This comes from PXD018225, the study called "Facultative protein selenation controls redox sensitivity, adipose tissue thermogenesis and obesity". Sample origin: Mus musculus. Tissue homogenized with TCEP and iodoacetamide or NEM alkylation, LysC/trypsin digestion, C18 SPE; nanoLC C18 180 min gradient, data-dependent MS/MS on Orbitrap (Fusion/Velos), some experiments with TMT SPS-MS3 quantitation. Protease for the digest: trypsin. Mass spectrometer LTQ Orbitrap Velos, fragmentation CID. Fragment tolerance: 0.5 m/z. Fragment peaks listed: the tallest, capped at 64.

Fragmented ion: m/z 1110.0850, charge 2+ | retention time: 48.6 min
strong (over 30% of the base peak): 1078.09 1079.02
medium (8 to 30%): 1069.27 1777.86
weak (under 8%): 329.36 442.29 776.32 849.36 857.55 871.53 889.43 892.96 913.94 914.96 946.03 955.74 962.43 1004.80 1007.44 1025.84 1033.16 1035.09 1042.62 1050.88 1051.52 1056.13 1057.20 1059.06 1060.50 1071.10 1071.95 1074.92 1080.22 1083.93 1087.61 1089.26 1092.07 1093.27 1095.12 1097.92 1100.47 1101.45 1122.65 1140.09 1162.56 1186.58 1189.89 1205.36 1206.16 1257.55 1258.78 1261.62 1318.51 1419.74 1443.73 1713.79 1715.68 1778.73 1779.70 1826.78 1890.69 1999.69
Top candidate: [TMT6plex]-VLPM[Oxidation]NTGVEAGETAC[Nethylmaleimide]K[TMT6plex]
Chance of being right: 0.90
Chemical formula: C89[13C]8H161N21[15N]2O31S2
Calculated mass: 2218.1379 Da
Mass error: +7.9 ppm
Share of listed intensity explained: 13%
Cleavages seen: 8 of 15
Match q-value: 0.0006
Protein match: Ornithine aminotransferase, mitochondrial (Oat, P29758)
Protein positions: 136-151
Species: Mus musculus
Annotation:
962.43 → y6
1162.56 → y8
1318.51 → y10
1419.74 → y11
1777.86 → y14
1890.69 → y15
442.29 → b2
1186.58 → b9
1257.55 → b10
1443.73 → b12
1778.73 → y14 isotope